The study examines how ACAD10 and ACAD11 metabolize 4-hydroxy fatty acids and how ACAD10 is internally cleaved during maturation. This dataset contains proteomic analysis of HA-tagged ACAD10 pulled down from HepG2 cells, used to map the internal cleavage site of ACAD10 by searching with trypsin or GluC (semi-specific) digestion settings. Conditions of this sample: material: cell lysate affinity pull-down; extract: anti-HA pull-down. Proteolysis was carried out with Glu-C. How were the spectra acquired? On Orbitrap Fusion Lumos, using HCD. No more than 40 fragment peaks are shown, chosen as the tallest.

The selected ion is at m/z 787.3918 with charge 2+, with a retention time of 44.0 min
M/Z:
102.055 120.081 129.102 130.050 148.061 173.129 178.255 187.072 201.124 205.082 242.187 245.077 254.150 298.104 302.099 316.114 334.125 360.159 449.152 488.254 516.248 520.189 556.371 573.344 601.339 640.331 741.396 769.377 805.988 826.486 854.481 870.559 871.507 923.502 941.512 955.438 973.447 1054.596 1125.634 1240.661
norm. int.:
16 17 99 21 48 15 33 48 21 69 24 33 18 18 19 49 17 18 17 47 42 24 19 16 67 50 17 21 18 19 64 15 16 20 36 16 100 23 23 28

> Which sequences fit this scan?
  LKMDLPGVSIADEGE | 99%

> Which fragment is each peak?
  102.06 imm E
  130.05 y1-H2O
  148.06 y1
  173.13 SI-CO internal
  187.07 y2-H2O
  201.12 SI internal
  205.08 y2
  242.19 b2
  245.08 DE internal
  254.15 PGV internal
  302.10 DEG internal
  316.11 y3-H2O
  334.13 y3
  360.16 MDL internal
  449.15 y4
  488.25 b4
  520.19 y5
  573.34 a5
  601.34 b5
  826.49 a8
  854.48 b8
  923.50 b9-H2O
  941.51 b9
  955.44 y10-H2O
  973.45 y10
  1054.60 b10
  1125.63 b11
  1240.66 b12

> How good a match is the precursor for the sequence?
Error in ppm: -0.9 (calculated m/z 787.3925).